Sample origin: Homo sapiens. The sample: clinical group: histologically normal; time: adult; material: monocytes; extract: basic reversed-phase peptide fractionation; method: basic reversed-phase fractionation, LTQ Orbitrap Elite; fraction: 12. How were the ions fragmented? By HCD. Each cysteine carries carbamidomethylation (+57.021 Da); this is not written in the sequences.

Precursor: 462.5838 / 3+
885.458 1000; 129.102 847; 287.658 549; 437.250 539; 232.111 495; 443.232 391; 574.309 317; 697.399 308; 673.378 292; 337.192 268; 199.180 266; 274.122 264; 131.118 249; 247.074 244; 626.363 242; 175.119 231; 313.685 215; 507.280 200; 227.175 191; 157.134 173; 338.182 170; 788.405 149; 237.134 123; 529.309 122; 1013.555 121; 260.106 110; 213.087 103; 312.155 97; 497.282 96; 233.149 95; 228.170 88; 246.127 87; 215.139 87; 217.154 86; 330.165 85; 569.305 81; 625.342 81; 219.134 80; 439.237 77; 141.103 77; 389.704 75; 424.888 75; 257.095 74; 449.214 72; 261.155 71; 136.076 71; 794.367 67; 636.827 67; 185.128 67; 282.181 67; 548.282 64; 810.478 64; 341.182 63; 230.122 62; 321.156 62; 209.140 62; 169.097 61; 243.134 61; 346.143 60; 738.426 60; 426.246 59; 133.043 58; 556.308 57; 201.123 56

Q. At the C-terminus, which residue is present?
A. Arginine, i.e. R.

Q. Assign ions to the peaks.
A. 133.04 imm. C(cam) | 136.08 imm. Y | 175.12 y1 | 209.14 VH-CO internal | 213.09 PD internal | 228.17 VK internal | 232.11 CV-CO internal | 237.13 VH internal | 246.13 a2 | 260.11 CV internal | 274.12 b2 | 287.66 y4++ | 312.16 PDV internal | 321.16 y2-NH3 | 337.19 y5++ | 338.18 y2 | 341.18 KPD internal | 424.89 y10+++ | 437.25 y3 | 443.23 y7++ | 449.21 PDVH internal | 507.28 y8++ | 548.28 PDVHV internal | 574.31 y4 | 636.83 y10++ | 673.38 y5 | 788.41 y6 | 885.46 y7 | 1013.56 y8

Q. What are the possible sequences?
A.
1. LCVKPDVHVYR (99%)